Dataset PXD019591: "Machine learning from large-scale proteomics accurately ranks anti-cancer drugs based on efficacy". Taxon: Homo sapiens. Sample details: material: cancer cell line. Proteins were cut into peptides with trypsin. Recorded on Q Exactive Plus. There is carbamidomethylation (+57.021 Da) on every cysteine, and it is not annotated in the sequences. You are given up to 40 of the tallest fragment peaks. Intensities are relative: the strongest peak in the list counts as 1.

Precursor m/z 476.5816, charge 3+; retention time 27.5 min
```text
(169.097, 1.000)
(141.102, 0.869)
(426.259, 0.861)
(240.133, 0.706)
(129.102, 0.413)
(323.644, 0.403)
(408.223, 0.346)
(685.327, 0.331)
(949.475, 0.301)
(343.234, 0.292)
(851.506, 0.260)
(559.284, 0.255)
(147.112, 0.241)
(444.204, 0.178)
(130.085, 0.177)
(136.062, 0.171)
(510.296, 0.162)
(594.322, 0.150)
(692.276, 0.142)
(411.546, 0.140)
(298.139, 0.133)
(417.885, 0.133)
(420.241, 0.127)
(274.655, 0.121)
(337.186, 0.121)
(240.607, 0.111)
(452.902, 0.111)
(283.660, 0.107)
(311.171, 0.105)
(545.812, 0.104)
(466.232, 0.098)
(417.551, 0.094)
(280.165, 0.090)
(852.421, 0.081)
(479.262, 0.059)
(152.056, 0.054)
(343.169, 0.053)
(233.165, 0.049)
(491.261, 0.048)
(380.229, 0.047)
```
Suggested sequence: APAAPAPAEKT(+79.97)PVK
Chance of being right: 99%
Alternatives: n/a
Modifications: phosphorylation on T11 | Theoretical neutral mass: 1426.7221 Da | Precursor error: +0.6 ppm | Explained intensity: 65% | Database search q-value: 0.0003 | Protein: Histone H1.4 (H1-4, P10412) | Location: 8-21 | Protein's organism: Homo sapiens
Identified fragments:
* 129.102 = y1-18
* 130.085 = y1-17
* 141.102 = a2
* 147.112 = y1
* 169.097 = b2
* 240.133 = b3
* 298.139 = internal-PAE
* 311.171 = b4
* 337.186 = internal-PAAP
* 343.234 = y3
* 380.229 = a5
* 408.223 = b5
* 452.902 = y13^3
* 466.232 = y8-18^2
* 479.262 = b6
* 510.296 = y10-98^2
* 545.812 = y11-98^2
* 559.284 = y10^2
* 594.322 = internal-PAPAEK
* 851.506 = y8-98
* 852.421 = y7
* 949.475 = y8